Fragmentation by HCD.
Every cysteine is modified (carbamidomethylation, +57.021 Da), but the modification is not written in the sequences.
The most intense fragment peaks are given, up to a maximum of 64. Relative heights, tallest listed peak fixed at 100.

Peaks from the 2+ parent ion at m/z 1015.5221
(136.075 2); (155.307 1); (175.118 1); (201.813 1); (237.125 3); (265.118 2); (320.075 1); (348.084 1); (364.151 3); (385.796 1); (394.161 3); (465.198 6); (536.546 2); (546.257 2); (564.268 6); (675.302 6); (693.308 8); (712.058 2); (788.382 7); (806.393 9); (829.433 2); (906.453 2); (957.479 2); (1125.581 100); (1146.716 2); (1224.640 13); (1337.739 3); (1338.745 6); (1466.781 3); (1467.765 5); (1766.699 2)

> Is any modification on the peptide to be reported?
No modification to report.

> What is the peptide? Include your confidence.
{"TYEAVELVPAGAPTQAAWR": "99%"}

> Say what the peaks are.
m/z 1125.581: y11
m/z 1224.640: y12
m/z 806.393: b7
m/z 693.308: b6
m/z 788.382: b7-H2O
m/z 465.198: b4
m/z 675.302: b6-H2O
m/z 564.268: b5
m/z 1466.781: y14
m/z 1337.739: y13
m/z 394.161: b3
m/z 237.125: a2
m/z 364.151: internal YEA
m/z 829.433: y7
m/z 546.257: b5-H2O
m/z 265.118: b2
m/z 136.075: imm(Y)
m/z 175.118: y1

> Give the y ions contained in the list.
y1, y7, y11, y12, y13 and y14.